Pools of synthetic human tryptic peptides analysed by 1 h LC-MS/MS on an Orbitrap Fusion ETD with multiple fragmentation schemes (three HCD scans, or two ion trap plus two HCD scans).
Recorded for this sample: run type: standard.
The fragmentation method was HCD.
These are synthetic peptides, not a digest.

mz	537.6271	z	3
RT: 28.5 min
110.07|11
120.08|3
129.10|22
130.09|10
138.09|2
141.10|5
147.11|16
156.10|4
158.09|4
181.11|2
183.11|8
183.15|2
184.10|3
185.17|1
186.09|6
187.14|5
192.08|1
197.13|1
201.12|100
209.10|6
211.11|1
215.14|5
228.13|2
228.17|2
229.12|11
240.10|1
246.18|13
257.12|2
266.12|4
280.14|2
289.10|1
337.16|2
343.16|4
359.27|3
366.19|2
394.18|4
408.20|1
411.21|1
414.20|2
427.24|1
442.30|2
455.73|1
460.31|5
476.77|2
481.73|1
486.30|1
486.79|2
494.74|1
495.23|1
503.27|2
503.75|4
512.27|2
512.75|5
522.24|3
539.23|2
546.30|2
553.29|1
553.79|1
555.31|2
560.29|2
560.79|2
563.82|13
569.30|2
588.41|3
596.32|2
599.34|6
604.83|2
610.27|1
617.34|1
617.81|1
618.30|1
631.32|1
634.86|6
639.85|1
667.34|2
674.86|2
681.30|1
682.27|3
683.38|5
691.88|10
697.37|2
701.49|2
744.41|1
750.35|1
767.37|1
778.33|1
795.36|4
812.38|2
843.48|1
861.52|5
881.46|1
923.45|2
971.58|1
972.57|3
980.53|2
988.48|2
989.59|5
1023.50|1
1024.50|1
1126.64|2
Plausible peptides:
#1 DLNAAHQC(cam)LKTIVK (prob. 0.99)
Mods: carbamidomethylation on C8; Calculated monoisotopic mass: 1609.8610 Da; Matched intensity: 73%; Bonds covered: 12 of 13; Order not fixed by the main ion series: D1-L2
Fragment matches: 110.07: imm H | 129.10: y1-H2O | 130.09: y1-NH3 | 147.11: y1 | 158.09: int(NA-CO) | 181.11: int(AH-CO) | 186.09: int(NA) | 187.14: int(TI-CO) | 197.13: int(TI-H2O) | 201.12: a2 | 209.10: int(AH) | 211.11: b2-H2O | 215.14: int(TI) | 228.13: int(LN) | 228.17: y2-H2O | 229.12: b2 | 246.18: y2 | 257.12: int(NAA) | 266.12: int(HQ) | 280.14: int(AAH) | 289.10: int(QC(cam)) | 337.16: int(AHQ) | 343.16: b3 | 359.27: y3 | 394.18: int(NAAH) | 408.20: int(AAHQ) | 414.20: b4 | 442.30: y4-H2O | 460.31: y4 | 503.27: int(C(cam)LKT) | 555.31: y9-NH3²⁺ | 563.82: y9²⁺ | 588.41: y5 | 599.34: y10²⁺ | 618.30: b11-NH3²⁺ | 634.86: y11²⁺ | 683.38: y12-NH3²⁺ | 691.88: y12²⁺ | 701.49: y6 | 750.35: b7 | 861.52: y7 | 989.59: y8 | 1126.64: y9